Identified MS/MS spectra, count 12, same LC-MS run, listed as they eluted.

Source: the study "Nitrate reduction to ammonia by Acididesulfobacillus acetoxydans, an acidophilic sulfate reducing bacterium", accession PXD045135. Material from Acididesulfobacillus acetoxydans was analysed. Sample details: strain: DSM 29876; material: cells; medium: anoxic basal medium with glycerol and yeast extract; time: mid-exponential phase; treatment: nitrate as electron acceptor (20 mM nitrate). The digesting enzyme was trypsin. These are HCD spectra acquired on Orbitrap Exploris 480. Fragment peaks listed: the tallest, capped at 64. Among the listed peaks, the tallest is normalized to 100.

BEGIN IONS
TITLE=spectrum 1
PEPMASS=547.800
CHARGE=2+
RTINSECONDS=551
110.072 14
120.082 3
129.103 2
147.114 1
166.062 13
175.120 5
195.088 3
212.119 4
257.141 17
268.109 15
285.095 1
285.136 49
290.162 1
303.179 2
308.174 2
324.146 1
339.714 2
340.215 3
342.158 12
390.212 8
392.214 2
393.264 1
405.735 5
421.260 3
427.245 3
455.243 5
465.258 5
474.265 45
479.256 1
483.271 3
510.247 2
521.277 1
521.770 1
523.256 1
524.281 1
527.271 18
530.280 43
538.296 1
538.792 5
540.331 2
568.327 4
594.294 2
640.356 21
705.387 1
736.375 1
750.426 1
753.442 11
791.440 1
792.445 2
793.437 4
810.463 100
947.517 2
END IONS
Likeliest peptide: FHGLLHSGAR
Assignment confidence: confident
Modifications: none | Intensity explained: 77% | Bond coverage: 8 of 9 | Protein match: glycerol-3-phosphate dehydrogenase (DEACI_1301, A0A8S0W2E3) | Location: 47-56 | Observed mass: 1093.585 Da
Marked peaks: 810.463: y8, 285.136: b2, 474.265: y9++, 640.356: y6, 527.271: y5, 257.141: a2, 110.072: Imm-H, 342.158: b3, 753.442: y7, 390.212: y4, 455.243: b4, 405.735: y8++, 175.120: y1, 465.258: y9-H2O++, 538.792: parent-H2O++, 568.327: b5, 793.437: y8-NH3, 120.082: Imm-F, 195.088: internal-HG, 427.245: a4, 421.260: internal-HGLL, 308.174: internal-HGL, 792.445: y8-H2O, 510.247: y5-NH3, 540.331: a5, 303.179: y3, 947.517: y9, 324.146: b3-H2O, 705.387: b6

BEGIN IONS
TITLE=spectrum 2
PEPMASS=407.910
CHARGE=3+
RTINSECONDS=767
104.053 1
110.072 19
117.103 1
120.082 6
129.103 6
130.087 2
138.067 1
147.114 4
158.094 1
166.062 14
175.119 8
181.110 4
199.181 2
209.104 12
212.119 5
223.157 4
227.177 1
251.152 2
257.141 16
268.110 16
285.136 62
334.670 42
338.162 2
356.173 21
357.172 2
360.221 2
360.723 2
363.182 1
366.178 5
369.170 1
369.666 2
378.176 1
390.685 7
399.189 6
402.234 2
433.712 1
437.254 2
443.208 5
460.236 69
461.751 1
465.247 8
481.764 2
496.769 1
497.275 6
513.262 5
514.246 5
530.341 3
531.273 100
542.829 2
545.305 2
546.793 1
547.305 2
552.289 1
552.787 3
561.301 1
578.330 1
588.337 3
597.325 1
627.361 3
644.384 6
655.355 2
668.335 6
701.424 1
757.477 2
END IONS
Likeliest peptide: HIDVLNNRLK
Assignment confidence: fairly confident
Modifications: none | Intensity explained: 14% | Bond coverage: 8 of 9 | Protein match: Ferritin-related protein (DEACI_2402, A0A8S0WP70) | Location: 47-56 | Observed mass: 1220.708 Da
Marked peaks: 110.072: Imm-H, 465.247: b4, 644.384: y5, 129.103: y1-H2O, 366.178: b3, 147.114: y1, 223.157: a2, 627.361: y5-NH3, 530.341: y4, 130.087: y1-NH3, 251.152: b2, 757.477: y6, 437.254: a4, 481.764: b8++, 402.234: parent-NH3+++, 542.829: y9++, 578.330: b5

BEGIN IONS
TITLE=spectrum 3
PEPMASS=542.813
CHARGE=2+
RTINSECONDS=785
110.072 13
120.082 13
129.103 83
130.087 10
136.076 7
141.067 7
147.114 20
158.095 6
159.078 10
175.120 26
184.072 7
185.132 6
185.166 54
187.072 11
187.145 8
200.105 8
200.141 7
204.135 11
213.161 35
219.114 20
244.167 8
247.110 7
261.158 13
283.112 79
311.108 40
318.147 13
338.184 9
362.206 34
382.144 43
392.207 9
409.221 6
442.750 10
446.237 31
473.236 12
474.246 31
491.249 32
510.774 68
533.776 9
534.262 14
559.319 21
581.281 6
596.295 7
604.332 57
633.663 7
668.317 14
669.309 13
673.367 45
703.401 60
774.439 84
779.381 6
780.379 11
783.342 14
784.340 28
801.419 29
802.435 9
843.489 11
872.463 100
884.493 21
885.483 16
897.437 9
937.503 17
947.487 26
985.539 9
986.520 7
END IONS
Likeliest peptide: VLAQNIAAER
Assignment confidence: confident
Modifications: none | Intensity explained: 25% | Bond coverage: 7 of 9 | Protein match: CRISPR-associated protein, TM1812 family (DEACI_0123, A0A8S0VYA6) | Location: 362-371 | Observed mass: 1083.611 Da
Marked peaks: 872.463: y8, 185.166: a2, 673.367: y6, 213.161: b2, 446.237: y4, 801.419: y7, 175.120: y1, 559.319: y5, 985.539: y9, 392.207: y7-H2O++, 158.095: y1-NH3
Probably co-isolated: M[Oxidation]YAVIETGGK (2+, m/z 542.77): 147.114: y1, 204.135: y2, 261.158: y3, 311.108: b2, 362.206: y4, 382.144: b3, 491.249: y5, 604.332: y6, 703.401: y7, 774.439: y8, 937.503: y9

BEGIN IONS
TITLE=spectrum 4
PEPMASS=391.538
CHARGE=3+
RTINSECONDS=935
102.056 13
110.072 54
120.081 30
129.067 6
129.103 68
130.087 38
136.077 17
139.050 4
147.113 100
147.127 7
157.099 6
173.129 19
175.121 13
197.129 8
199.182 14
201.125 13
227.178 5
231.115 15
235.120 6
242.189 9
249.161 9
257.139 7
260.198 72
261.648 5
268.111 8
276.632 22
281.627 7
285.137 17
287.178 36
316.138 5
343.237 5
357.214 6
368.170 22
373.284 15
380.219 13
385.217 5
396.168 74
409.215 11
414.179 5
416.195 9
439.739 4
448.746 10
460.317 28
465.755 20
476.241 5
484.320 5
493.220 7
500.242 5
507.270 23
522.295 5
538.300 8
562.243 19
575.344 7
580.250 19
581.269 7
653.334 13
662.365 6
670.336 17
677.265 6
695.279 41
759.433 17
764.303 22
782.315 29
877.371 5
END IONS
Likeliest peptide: EFHPSDSIIK
Assignment confidence: confident
Modifications: none | Intensity explained: 65% | Bond coverage: 7 of 9 | Protein match: 3-deoxy-8-phosphooctulonate synthase/3-deoxy-7-phosphoheptulonate synthase (DEACI_2591, A0A8S0WZM3) | Location: 75-84 | Observed mass: 1171.592 Da
Marked peaks: 147.113: y1, 396.168: b3-H2O, 260.198: y2, 129.103: y1-H2O, 110.072: Imm-H, 695.279: b6-H2O, 130.087: y1-NH3, 120.081: Imm-F, 782.315: b7-H2O, 460.317: y4, 173.129: internal-SI-CO, 580.250: b5-H2O, 285.137: internal-FH, 759.433: y7, 373.284: y3, 199.182: internal-II-CO, 201.125: internal-SI, 102.056: a1, 380.219: y7++, 448.746: y8++, 242.189: y2-H2O, 575.344: y5, 493.220: b4-H2O, 257.139: internal-FH-CO, 235.120: internal-HP, 414.179: b3, 227.178: internal-II, 439.739: y8-H2O++

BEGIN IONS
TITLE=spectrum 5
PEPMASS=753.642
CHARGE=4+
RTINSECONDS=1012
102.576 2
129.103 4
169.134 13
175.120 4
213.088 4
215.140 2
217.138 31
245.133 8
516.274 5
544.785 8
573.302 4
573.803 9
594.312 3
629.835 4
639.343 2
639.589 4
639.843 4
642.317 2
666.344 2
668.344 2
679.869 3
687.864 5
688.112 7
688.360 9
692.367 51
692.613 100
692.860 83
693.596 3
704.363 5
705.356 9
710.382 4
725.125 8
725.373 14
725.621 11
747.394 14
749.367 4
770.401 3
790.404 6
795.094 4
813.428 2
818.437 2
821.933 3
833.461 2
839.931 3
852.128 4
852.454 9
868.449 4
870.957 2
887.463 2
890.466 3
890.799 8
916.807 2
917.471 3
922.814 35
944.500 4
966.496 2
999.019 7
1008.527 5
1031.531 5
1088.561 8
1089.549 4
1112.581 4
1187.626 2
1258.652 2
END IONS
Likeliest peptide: GARGETDTAGVSGAPVQAGAIGAQAQGKATGTR
Assignment confidence: fairly confident
Modifications: none | Intensity explained: 10% | Bond coverage: 8 of 32 | Protein match: Glycosyl transferase group 1 (DEACI_0251, A0A8S0Y1L7) | Location: 97-129 | Observed mass: 3010.539 Da
Marked peaks: 890.799: y29+++, 1088.561: y11, 544.785: y11++, 999.019: y22++, 573.302: y12++, 175.120: y1, 749.367: parent-NH3++++, 1112.581: y25++, 629.835: y13++, 666.344: y22+++, 818.437: y8, 1258.652: y13

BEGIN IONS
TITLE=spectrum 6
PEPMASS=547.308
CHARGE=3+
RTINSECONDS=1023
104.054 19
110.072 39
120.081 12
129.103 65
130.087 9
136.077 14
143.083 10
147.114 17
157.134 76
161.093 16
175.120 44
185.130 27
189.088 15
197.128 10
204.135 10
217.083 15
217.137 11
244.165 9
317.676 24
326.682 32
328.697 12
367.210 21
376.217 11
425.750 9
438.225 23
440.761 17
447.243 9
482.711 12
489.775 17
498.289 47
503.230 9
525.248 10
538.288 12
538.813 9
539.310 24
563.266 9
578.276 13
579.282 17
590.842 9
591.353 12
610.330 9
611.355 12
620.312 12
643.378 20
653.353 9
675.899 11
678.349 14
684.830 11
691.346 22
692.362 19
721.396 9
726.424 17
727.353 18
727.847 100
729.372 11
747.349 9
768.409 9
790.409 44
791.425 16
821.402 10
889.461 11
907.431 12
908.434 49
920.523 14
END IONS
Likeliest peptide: TSTAVYVKFPVKDGK
Assignment confidence: fairly confident
Modifications: none | Intensity explained: 17% | Bond coverage: 6 of 14 | Protein match: Isoleucine--tRNA ligase (ileS, A0A8S0W560) | Location: 205-219 | Observed mass: 1638.902 Da
Marked peaks: 129.103: y1-H2O, 643.378: y6, 726.424: y13++, 147.114: y1, 161.093: a2, 189.088: b2, 136.077: Imm-Y, 120.081: Imm-F, 675.899: y12++, 204.135: y2, 590.842: y10++, 130.087: y1-NH3

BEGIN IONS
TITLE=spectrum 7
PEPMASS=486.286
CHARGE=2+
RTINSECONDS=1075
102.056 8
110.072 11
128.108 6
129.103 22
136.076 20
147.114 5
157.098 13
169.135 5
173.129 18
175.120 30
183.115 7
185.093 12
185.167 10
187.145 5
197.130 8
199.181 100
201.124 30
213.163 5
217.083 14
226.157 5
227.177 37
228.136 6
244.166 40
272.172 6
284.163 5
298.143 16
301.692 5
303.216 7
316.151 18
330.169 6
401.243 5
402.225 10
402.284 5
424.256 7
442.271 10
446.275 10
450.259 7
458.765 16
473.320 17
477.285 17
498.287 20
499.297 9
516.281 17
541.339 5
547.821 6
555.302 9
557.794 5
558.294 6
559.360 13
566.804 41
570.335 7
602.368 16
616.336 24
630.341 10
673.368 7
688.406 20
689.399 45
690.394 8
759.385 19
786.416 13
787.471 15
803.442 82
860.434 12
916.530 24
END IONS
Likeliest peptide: SPVFVPTPK
Assignment confidence: fairly confident
Modifications: none | Intensity explained: 17% | Bond coverage: 6 of 8 | Protein match: Cell envelope-related function transcriptional attenuator common domain protein (DEACI_2563, A0A8S0W8T5) | Location: 392-400 | Observed mass: 970.557 Da
Marked peaks: 244.166: y2, 129.103: y1-H2O, 688.406: y6, 477.285: parent-H2O++, 787.471: y7, 157.098: a2, 185.093: b2, 442.271: y4, 424.256: y4-H2O, 541.339: y5, 147.114: y1, 284.163: b3, 226.157: y2-H2O
Probably co-isolated: LIVTDINSEAVKR (3+, m/z 486.62): 175.120: y1, 227.177: b2, 303.216: y2, 402.284: y3, 473.320: y4, 602.368: y5, 689.399: y6, 803.442: y7, 916.530: y8

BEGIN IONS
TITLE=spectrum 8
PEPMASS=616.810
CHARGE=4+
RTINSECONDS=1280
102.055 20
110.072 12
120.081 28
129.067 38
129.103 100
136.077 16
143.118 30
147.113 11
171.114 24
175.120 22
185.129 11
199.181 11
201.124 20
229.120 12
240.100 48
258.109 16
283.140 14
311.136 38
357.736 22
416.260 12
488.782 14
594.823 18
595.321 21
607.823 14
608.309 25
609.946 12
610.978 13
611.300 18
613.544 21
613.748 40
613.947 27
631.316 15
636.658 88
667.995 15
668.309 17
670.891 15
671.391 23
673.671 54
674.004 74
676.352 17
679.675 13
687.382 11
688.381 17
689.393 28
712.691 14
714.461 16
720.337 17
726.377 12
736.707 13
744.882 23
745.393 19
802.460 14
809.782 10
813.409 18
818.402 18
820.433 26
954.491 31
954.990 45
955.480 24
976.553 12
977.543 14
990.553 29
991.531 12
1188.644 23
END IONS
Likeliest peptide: EQAVEPANHHYPDFDGLKQLR
Assignment confidence: confident
Modifications: none | Intensity explained: 40% | Bond coverage: 12 of 20 | Protein match: Aminotransferase class I and II (DEACI_1389, A0A8S0WXN3) | Location: 54-74 | Observed mass: 2463.211 Da
Marked peaks: 636.658: y16+++, 240.100: b2-H2O, 954.990: y16++ M+1, 311.136: b3-H2O, 954.491: y16++, 120.081: Imm-F, 1188.644: y10, 744.882: y12++, 175.120: y1, 357.736: y6++, 595.321: y10++ M+1, 102.055: a1, 594.823: y10++, 813.409: y13++, 676.352: y11++, 258.109: b2, 136.077: Imm-Y, 714.461: y6, 283.140: internal-PAN, 488.782: y8++, 712.691: y18+++, 679.675: y17+++, 110.072: Imm-H, 976.553: y8, 416.260: y3

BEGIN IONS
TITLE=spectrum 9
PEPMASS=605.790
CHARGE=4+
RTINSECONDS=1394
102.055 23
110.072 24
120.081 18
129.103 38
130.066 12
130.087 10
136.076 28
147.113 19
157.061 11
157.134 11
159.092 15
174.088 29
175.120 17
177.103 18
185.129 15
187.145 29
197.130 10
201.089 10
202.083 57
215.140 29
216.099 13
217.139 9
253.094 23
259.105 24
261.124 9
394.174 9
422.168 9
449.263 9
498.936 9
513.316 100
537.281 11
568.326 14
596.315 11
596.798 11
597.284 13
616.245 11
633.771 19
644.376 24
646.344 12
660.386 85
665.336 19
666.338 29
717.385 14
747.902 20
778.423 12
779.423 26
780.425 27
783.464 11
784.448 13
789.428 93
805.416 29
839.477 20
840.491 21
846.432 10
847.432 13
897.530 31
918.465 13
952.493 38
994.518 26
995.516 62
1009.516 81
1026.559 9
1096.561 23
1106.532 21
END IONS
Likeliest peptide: DHFTDVHPTTDWEGTINHAVK
Assignment confidence: fairly confident
Modifications: none | Intensity explained: 16% | Bond coverage: 6 of 20 | Protein match: Ferredoxin (DEACI_1613, A0A8S0X4P3) | Location: 335-355 | Observed mass: 2419.131 Da
Marked peaks: 129.103: y1-H2O, 110.072: Imm-H, 253.094: b2, 102.055: Imm-E, 839.477: y8, 633.771: b11++, 147.113: y1, 120.081: Imm-F, 159.092: Imm-W, 568.326: y5, 616.245: b5, 130.087: y1-NH3

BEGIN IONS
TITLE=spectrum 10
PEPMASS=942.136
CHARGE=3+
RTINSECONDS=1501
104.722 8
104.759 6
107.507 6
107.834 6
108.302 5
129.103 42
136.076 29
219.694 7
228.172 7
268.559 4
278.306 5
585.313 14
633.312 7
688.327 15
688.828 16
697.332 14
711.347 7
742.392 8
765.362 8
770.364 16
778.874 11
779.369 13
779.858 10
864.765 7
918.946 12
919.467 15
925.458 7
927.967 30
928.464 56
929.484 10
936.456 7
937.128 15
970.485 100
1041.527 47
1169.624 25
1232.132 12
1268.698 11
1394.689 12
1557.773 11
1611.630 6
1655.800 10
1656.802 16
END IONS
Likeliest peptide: YAQAQARPENYTYVKAPMVGTFYR
Assignment confidence: fairly confident
Modifications: none | Intensity explained: 71% | Bond coverage: 7 of 23 | Protein match: Acetyl-CoA carboxylase (DEACI_2500, A0A8S0WGS3) | Location: 541-564 | Observed mass: 2823.386 Da
Marked peaks: 970.485: y8, 928.464: b16++ M+1, 1041.527: y9, 927.967: b16++, 136.076: Imm-Y, 1169.624: y10, 770.364: b13-NH3++, 1656.802: b14 M+1, 688.828: b12-NH3++, 688.327: b12-H2O++, 919.467: b16-NH3++, 585.313: y10++, 697.332: b12++, 779.369: b13++ M+1, 918.946: b16-H2O++, 778.874: b13++, 1268.698: y11, 1655.800: b14, 742.392: y6, 633.312: b6, 936.456: parent-NH3+++, 228.172: internal-VK

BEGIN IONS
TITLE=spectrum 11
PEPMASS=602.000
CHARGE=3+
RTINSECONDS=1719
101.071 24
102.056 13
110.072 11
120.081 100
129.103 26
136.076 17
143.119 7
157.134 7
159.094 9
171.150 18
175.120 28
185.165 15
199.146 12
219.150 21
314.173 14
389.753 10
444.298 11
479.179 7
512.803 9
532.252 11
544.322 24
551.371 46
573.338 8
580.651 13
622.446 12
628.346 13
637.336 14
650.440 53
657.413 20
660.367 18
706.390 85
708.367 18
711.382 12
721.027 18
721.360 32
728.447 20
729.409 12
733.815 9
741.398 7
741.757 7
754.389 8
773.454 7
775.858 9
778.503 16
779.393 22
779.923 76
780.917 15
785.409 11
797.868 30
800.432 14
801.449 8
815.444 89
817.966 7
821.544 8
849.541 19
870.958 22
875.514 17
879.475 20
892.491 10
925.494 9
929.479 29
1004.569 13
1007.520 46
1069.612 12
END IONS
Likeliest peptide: RLTAGETAEFALQQIR
Assignment confidence: fairly confident
Modifications: none | Intensity explained: 34% | Bond coverage: 8 of 15 | Protein match: M20/DapE protein YgeY (DEACI_0290, A0A8S0W5B2) | Location: 261-276 | Observed mass: 1802.978 Da
Marked peaks: 120.081: Imm-F, 815.444: b15++, 929.479: b9, 175.120: y1, 544.322: y4, 101.071: Imm-Q, 728.447: y6, 657.413: y5, 708.367: y13-H2O++, 875.514: y7, 800.432: b8, 1004.569: y8, 628.346: b6, 102.056: Imm-E, 729.409: b7, 711.382: b7-H2O
Probably co-isolated: AIRPLVQAFGERPQALSEVGLR (4+, m/z 602.60): 444.298: y4, 551.371: b5, 573.338: y5, 650.440: b6, 773.454: y7, 778.503: b7, 849.541: b8, 1069.612: y10

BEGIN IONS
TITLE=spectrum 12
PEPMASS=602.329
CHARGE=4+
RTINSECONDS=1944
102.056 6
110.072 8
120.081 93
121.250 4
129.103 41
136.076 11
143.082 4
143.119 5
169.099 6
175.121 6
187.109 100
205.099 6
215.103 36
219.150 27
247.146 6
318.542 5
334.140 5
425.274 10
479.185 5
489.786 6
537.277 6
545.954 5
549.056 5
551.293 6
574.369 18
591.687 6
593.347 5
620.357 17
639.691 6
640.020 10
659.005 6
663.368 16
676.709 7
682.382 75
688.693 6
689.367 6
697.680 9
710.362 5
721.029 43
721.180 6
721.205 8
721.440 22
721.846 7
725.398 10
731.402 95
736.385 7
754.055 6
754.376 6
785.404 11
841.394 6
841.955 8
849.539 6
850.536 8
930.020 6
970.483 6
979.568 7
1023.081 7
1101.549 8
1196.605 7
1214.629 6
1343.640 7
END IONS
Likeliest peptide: DVFGESGRPQELLEKFGLTRK
Assignment confidence: fairly confident
Modifications: none | Intensity explained: 66% | Bond coverage: 9 of 20 | Protein match: Transketolase C-terminal/Pyruvate-ferredoxin oxidoreductase domain II (DEACI_0330, A0A8S0VVK4) | Location: 279-299 | Observed mass: 2405.287 Da
Marked peaks: 187.109: a2, 731.402: y19+++, 120.081: Imm-F, 682.382: y18+++, 129.103: y1-H2O, 215.103: b2, 219.150: internal-VF-CO, 721.440: y6, 574.369: y5, 620.357: y16+++, 663.368: y17+++, 425.274: y7++, 754.055: b20+++, 205.099: internal-FG, 930.020: y16++, 849.539: y7, 247.146: internal-VF, 489.786: y8++, 102.056: Imm-E, 334.140: internal-FGE